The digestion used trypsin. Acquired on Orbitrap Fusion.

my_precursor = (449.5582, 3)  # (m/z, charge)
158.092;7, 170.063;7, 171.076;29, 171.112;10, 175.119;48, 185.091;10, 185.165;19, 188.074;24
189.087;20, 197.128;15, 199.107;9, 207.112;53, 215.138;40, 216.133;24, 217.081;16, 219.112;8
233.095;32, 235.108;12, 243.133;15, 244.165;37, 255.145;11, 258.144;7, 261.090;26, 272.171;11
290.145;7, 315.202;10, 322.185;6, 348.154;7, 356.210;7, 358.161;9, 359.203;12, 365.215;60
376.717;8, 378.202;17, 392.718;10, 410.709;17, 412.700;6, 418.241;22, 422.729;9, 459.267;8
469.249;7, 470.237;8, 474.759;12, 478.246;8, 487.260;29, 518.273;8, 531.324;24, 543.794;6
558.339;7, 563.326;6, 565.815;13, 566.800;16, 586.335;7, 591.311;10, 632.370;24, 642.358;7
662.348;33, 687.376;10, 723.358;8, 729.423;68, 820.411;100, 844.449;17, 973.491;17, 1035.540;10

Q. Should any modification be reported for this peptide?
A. No, none.

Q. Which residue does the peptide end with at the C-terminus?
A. R, arginine.

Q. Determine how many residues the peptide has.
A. It has 11 residues.

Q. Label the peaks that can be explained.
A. 158.092 (y1-17), 175.119 (y1), 233.095 (a2), 261.090 (b2), 290.145 (y2), 356.210 (y6-18^2+), 358.161 (internal-IED), 365.215 (y6^2+), 418.241 (y3), 422.729 (y7^2+), 478.246 (y8-18^2+), 531.324 (y4), 543.794 (y9^2+), 632.370 (y5), 729.423 (y6), 844.449 (y7), 973.491 (y8)

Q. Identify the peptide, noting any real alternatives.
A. MEIEDPTIKDR (99%)

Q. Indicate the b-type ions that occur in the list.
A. b2.

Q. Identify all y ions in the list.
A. y1, y2, y3, y4, y5, y6, y7, y8 and y9.

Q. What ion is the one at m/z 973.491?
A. The annotation at m/z 973.491 is y8, which stands for the last 8 residues (EDPTIKDR), charge 1+.

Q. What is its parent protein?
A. Transcription termination factor Rho (rho, Q5LLM8, Ruegeria pomeroyi), residues 152 to 162.